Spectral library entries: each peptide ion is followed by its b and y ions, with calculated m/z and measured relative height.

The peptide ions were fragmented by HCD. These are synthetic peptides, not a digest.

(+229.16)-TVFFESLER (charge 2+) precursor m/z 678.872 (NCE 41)
    175.119 -- 100 "y1"
    304.162 -- 9 "y2"
    331.218 -- 52 "b1"
    417.246 -- 7 "y3"
    430.286 -- 46 "b2"
    504.278 -- 45 "y4"
    577.355 -- 71 "b3"
    633.320 -- 7 "y5"
    724.423 -- 38 "b4"
    780.389 -- 13 "y6"
    853.466 -- 40 "b5"
    927.457 -- 20 "y7"
    940.498 -- 28 "b6"
    1026.526 -- 17 "y8"
    1053.582 -- 2 "b7"

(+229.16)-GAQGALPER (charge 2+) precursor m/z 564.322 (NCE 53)
    175.119 -- 94 "y1"
    287.192 -- 30 "b1"
    304.162 -- 3 "y2"
    358.229 -- 31 "b2"
    401.214 -- 24 "y3"
    486.287 -- 39 "b3"
    514.298 -- 5 "y4"
    543.309 -- 100 "b4"
    585.336 -- 3 "y5"
    614.346 -- 41 "b5"
    642.357 -- 4 "y6"
    727.430 -- 4 "b6"
    770.416 -- 1 "y7"
    841.453 -- 1 "y8"

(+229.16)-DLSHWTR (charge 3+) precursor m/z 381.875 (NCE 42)
    175.119 -- 46 "y1"
    276.167 -- 21 "y2"
    300.156 -- 5 "y4^2+"
    345.197 -- 100 "b1"
    458.281 -- 25 "b2"
    462.246 -- 27 "y3"
    545.313 -- 15 "b3"
    599.305 -- 3 "y4"
    686.337 -- 2 "y5"

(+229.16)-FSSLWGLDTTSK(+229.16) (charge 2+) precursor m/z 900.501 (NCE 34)
    376.276 -- 33 "y1"
    377.239 -- 34 "b1"
    463.308 -- 29 "y2"
    464.271 -- 22 "b2"
    551.303 -- 50 "b3"
    564.355 -- 15 "y3"
    664.387 -- 67 "b4"
    665.403 -- 100 "y4"
    780.430 -- 29 "y5"
    850.466 -- 45 "b5"
    893.514 -- 17 "y6"
    907.488 -- 22 "b6"
    950.536 -- 80 "y7"
    1020.572 -- 18 "b7"
    1135.599 -- 58 "b8"
    1136.615 -- 77 "y8"
    1236.646 -- 9 "b9"
    1249.699 -- 15 "y9"
    1336.731 -- 14 "y10"
    1423.763 -- 20 "y11"

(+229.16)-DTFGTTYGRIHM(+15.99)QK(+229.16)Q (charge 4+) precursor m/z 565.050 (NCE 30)
    147.076 -- 17 "y1"
    345.197 -- 25 "b1"
    390.218 -- 25 "y4^2+"
    446.245 -- 42 "b2"
    458.747 -- 8 "y5^2+"
    469.257 -- 17 "y9^3+"
    493.591 -- 17 "b11^3+"
    502.940 -- 42 "y10^3+"
    504.334 -- 33 "y2"
    515.289 -- 8 "y6^2+"
    536.622 -- 17 "y11^3+"
    542.603 -- 17 "b12^3+"
    555.630 -- 17 "y12^3+"
    585.289 -- 25 "b13^3+"
    593.313 -- 33 "b3"
    621.851 -- 67 "y8^2+"
    632.393 -- 25 "y3"
    650.335 -- 75 "b4"
    703.382 -- 100 "y9^2+"
    704.375 -- 50 "b14^3+"
    739.883 -- 75 "b11^2+"
    751.382 -- 42 "b5"
    753.906 -- 67 "y10^2+"
    804.430 -- 8 "y11^2+"
    832.941 -- 17 "y12^2+"
    852.430 -- 17 "b6"

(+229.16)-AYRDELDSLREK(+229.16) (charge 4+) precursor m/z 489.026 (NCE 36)
    301.207 -- 8 "b1"
    310.690 -- 7 "b3^2+"
    368.203 -- 20 "b4^2+"
    376.276 -- 22 "y1"
    387.755 -- 3 "y4^2+"
    431.271 -- 87 "y5^2+"
    432.724 -- 16 "b5^2+"
    464.271 -- 10 "b2"
    483.595 -- 10 "b10^3+"
    488.785 -- 63 "y6^2+"
    497.277 -- 6 "y10^3+"
    505.318 -- 30 "y2"
    545.327 -- 23 "y7^2+"
    546.780 -- 100 "b7^2+"
    551.632 -- 4 "y11^3+"
    590.296 -- 35 "b8^2+"
    609.848 -- 20 "y8^2+"
    646.838 -- 4 "b9^2+"
    667.362 -- 16 "y9^2+"
    1179.584 -- 3 "b8"

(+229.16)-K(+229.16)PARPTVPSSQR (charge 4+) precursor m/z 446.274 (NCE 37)
    175.119 -- 43 "y1"
    287.651 -- 23 "y5^2+"
    294.218 -- 31 "b1^2+"
    303.178 -- 3 "y2"
    304.545 -- 17 "b4^3+"
    370.578 -- 8 "b6^3+"
    378.263 -- 16 "b3^2+"
    390.210 -- 7 "y3"
    403.601 -- 10 "b7^3+"
    435.952 -- 5 "b8^3+"
    456.313 -- 7 "b4^2+"
    464.962 -- 14 "b9^3+"
    477.242 -- 27 "y4"
    493.973 -- 13 "b10^3+"
    536.659 -- 15 "b11^3+"
    555.363 -- 4 "b6^2+"
    574.294 -- 100 "y5"
    587.428 -- 5 "b1"
    598.331 -- 39 "y11^2+"
    604.898 -- 11 "b7^2+"
    673.363 -- 8 "y6"
    696.940 -- 6 "b9^2+"
    740.456 -- 6 "b10^2+"
    774.410 -- 4 "y7"
    871.463 -- 30 "y8"